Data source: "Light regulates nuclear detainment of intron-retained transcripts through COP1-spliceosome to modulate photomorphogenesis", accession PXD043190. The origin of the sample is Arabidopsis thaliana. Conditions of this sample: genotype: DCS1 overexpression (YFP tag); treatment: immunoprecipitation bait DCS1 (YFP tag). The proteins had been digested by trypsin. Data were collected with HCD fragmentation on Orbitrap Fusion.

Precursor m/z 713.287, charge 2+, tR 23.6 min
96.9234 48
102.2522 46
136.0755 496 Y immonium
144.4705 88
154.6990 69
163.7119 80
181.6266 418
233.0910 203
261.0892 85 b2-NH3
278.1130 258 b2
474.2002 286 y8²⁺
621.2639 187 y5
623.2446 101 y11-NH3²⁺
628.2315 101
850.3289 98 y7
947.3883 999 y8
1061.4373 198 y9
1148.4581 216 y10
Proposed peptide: YNSNPNDEDAMR [highly likely, 90%]
Mods: none
Theoretical neutral mass: 1424.5627 Da
Observed mass: 1424.559 Da
Cleavage: one end was not made by the enzyme